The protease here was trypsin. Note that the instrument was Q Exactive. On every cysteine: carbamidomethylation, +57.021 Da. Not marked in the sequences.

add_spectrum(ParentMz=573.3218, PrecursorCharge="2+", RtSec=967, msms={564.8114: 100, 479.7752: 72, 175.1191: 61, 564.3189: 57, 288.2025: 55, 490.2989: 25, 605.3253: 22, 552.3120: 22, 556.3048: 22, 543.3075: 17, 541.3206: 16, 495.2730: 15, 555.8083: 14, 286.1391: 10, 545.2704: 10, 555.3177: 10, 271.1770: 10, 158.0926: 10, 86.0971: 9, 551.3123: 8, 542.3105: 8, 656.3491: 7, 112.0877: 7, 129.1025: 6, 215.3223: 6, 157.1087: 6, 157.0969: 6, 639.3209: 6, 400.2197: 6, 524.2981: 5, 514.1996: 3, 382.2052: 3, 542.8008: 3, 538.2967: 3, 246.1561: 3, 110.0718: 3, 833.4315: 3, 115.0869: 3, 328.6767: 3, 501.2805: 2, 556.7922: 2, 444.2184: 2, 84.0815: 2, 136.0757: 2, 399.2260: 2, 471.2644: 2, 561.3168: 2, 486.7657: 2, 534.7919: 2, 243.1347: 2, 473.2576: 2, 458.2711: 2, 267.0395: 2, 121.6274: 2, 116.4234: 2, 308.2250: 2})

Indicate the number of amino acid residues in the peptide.
Residue count: 9.

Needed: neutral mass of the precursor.
1144.629 Da, calculated as (m/z − 1.00728) × 2.

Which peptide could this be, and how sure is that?
RRLDDLTTR
Confidence: very high

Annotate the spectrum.
precursor-NH3^2+ at 564.8114, y1 at 175.1191, precursor-H2O^2+ at 564.3189, y4 at 490.2989, y5 at 605.3253, b4 at 541.3206, y8^2+ at 495.2730, y1-NH3 at 158.0926, imm L/I at 86.0971, b5 at 656.3491, imm R-NH3 at 112.0877, y1-H2O at 157.1087, b5-NH3 at 639.3209, b4-NH3 at 524.2981, y7 at 833.4315, b5^2+ at 328.6767

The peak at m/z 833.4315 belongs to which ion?
The ion y7 accounts for m/z 833.4315: the last 7 residues (LDDLTTR), charge 1+.

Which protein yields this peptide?
Aspartate--tRNA(Asp/Asn) ligase (aspS, Q0RRF5), residues 351 to 359.